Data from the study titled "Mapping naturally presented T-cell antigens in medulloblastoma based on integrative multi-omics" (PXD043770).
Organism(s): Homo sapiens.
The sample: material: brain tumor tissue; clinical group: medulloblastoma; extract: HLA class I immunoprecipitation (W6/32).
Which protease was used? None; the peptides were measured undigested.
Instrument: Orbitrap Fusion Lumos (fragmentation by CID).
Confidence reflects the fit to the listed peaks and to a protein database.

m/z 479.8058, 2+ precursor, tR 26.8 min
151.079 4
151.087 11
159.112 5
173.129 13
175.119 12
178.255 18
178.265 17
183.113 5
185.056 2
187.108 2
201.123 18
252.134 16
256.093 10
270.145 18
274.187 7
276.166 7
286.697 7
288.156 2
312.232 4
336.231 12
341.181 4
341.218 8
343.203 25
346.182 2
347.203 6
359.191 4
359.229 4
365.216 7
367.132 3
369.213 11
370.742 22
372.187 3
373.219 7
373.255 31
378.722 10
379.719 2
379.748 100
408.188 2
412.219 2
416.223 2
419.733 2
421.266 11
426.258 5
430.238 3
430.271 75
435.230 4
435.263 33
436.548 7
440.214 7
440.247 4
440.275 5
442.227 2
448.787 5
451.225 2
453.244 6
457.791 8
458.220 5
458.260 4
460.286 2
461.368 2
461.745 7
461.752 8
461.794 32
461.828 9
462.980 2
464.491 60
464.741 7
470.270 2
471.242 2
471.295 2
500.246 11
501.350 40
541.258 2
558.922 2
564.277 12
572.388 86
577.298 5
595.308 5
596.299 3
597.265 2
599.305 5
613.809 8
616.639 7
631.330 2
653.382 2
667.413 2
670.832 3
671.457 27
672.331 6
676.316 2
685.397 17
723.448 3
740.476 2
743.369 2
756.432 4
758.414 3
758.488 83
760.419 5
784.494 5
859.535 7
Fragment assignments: {"175.119": "y1", "274.187": "y2", "373.255": "y3", "501.350": "y4", "572.388": "y5", "286.697": "y5^2+", "671.457": "y6", "336.231": "y6^2+", "758.488": "y7", "379.748": "y7^2+", "859.535": "y8", "430.271": "y8^2+", "201.123": "b2", "288.156": "b3", "458.260": "b5", "784.494": "b8", "740.476": "y7-18", "370.742": "y7-18^2+", "421.266": "y8-18^2+", "183.113": "b2-18", "270.145": "b3-18", "369.213": "b4-18", "440.247": "b5-18", "667.413": "b7-18", "173.129": "a2", "471.295": "precursor-17^2+", "159.112": "internal SV-28", "187.108": "internal SV", "359.191": "internal TSVA"}
Candidate peptides:
1. VTSVAKVVR	0.99
PTMs: none; Molecular formula: C42H79N13O12; Error: -0.1 ppm; Measured neutral mass: 957.597 Da; Residues the ladder does not order: none